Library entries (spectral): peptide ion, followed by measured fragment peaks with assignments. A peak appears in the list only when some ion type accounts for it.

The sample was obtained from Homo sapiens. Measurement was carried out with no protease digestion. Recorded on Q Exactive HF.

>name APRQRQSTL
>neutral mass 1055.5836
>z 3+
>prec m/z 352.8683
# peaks
(74.0610;6) [immonium T]
(86.0972;44) [immonium L/I]
(132.1022;17) [y1]
(403.7231;9) [b7-H2O++]
(609.3577;6) [b5]
(709.4221;4) [a6]
(720.3901;2) [b6-NH3]
(737.4161;9) [b6]
(824.4479;15) [b7]
(897.5020;100) [a8]
(907.4866;29) [b8-H2O]
(925.4976;19) [b8]
(985.5532;17) [y8]
$$$$
Conf.: firm

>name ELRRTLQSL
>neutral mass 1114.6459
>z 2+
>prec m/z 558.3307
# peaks
(84.0451;1) [immonium E-H2O]
(86.0971;5) [immonium L/I]
(101.0715;2) [immonium Q]
(132.1022;2) [y1]
(215.1397;1) [a2]
(219.1341;3) [y2]
(639.3569;1) [b5-NH3]
(752.4425;3) [b6-NH3]
(869.5305;1) [a7]
(873.5258;3) [y7]
(880.5003;3) [b7-NH3]
(897.5265;2) [b7]
(956.5647;1) [a8]
(984.5579;6) [b8]
(986.6115;12) [y8]
(1115.6536;100) [p]
$$$$
Conf.: firm

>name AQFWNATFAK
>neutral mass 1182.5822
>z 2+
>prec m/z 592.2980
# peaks
(84.0452;7) [immonium Q-NH3]
(84.0816;8) [immonium K-NH3]
(120.0813;50) [immonium F]
(129.1025;22) [y1-H2O]
(147.1132;11) [y1]
(159.0920;11) [immonium W]
(200.1034;100) [b2]
(201.1239;9) [y2-NH3]
(347.1734;7) [b3]
(537.3016;9) [y5]
(651.3448;32) [y6]
(837.4225;15) [y7]
(984.4993;66) [y8]
$$$$
Conf.: firm